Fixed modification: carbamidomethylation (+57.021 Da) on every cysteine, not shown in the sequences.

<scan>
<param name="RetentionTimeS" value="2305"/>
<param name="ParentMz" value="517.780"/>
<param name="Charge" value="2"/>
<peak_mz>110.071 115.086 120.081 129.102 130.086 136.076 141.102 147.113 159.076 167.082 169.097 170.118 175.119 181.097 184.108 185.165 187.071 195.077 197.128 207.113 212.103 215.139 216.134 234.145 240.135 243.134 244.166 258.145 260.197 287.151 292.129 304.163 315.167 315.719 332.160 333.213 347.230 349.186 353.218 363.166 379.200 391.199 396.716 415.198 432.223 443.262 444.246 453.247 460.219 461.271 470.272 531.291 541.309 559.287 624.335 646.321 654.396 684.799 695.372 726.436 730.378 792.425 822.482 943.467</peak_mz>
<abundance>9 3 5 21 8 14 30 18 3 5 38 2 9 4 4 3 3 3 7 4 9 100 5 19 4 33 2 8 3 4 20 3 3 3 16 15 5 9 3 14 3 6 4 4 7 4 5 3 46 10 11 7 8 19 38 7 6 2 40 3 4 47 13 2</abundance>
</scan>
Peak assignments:
147.113  y1 +K
234.145  y2 +S
333.213  y3 +V
461.271  y4 +Q
624.335  y5 +Y
695.372  y6 +A
792.425  y7 +P
396.716  y7++
243.134  b2 +LE
129.102  y1-H2O
130.086  y1-NH3
216.134  y2-H2O
443.262  y4-H2O
444.246  y4-NH3
215.139  a2
141.102  int. PA-CO
169.097  int. PA
292.129  int. YQ
315.167  int. QVS
332.160  int. PAY
363.166  int. AYQ
391.199  int. YQV
460.219  int. PAYQ
559.287  int. PAYQV
646.321  int. PAYQVS
136.076  Imm-Y
Proposed peptide: LEPAYQVSK
Conf.: high
Mods: none
Order taken from the database: L1-E2

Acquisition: organism=Homo sapiens. Conditions of this sample: clinical group: histologically normal; time: adult; material: heart; extract: basic reversed-phase peptide fractionation; method: basic reversed-phase fractionation, LTQ Orbitrap Elite; fraction: 15. Enzyme: trypsin. Frag. method: HCD.